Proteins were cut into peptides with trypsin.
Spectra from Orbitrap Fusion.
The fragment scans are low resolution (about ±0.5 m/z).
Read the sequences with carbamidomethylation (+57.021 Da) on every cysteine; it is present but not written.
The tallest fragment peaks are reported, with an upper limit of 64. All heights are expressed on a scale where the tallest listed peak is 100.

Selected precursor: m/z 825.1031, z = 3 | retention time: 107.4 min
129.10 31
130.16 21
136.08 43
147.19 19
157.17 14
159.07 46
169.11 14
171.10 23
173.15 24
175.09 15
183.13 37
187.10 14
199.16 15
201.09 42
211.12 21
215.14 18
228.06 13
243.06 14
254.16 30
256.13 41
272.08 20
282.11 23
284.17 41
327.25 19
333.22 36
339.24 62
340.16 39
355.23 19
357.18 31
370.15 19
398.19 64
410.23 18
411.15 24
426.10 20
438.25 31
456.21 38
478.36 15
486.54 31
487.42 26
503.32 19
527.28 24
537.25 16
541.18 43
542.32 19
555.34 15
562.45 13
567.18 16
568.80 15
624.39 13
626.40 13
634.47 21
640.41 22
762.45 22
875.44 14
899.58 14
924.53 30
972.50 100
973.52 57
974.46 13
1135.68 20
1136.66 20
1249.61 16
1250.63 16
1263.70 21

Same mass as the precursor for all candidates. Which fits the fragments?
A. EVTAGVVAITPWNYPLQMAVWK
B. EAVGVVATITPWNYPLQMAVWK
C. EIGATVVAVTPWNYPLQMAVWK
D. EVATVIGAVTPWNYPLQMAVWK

The answer is B. How many b and y ions match? 12 for A, 19 for B, 13 for C and 12 for D.

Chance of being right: 99%
Peak annotations: 129.10 -> y(1)-H2O; 136.08 -> immonium Y; 147.19 -> y(1); 159.07 -> immonium W; 173.15 -> a(2); 183.13 -> b(2)-H2O; 201.09 -> b(2); 272.08 -> a(3); 282.11 -> b(3)-H2O; 333.22 -> y(2); 357.18 -> b(4); 438.25 -> b(5)-H2O or y(7)^2; 456.21 -> b(5); 503.32 -> y(4); 527.28 -> a(6); 537.25 -> b(6)-H2O; 555.34 -> b(6); 626.40 -> b(7); 634.47 -> y(5); 762.45 -> y(6); 875.44 -> y(7); 924.53 -> y(15)^2; 972.50 -> y(8); 973.52 -> y(8) isotope; 1135.68 -> y(9); 1249.61 -> y(10); 1250.63 -> y(10) isotope